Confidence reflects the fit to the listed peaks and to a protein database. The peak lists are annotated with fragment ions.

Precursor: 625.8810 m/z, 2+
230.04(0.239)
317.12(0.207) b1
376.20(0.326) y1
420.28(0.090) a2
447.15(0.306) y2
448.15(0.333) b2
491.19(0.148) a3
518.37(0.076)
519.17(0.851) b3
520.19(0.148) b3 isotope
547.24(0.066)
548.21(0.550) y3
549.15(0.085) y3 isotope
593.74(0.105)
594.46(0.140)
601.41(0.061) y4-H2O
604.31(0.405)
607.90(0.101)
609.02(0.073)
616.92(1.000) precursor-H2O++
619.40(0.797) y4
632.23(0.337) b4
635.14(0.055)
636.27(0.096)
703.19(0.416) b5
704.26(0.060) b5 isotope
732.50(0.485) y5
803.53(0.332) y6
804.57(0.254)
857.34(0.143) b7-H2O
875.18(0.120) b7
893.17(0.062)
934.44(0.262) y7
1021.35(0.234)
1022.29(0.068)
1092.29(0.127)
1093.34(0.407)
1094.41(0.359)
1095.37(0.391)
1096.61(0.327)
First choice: [TMT6plex]-SMAIATAK[TMT6plex]
Posterior probability: 99%
Formula: C49[13C]8H101N11[15N]2O15S | Precursor mass error: +0.4 ppm | Explained intensity: 66% | Bonds covered: 7 of 7 | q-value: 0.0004 | Precursor neutral mass: 1249.747 Da

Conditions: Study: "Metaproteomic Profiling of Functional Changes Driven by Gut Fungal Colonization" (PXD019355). Organism: Mus musculus. Conditions of this sample: material: jejunal tissue. Protein digestion was performed with trypsin. Spectra were recorded on Orbitrap Fusion Lumos using CID fragmentation. Low-resolution MS/MS; allow 0.5 m/z on fragment masses.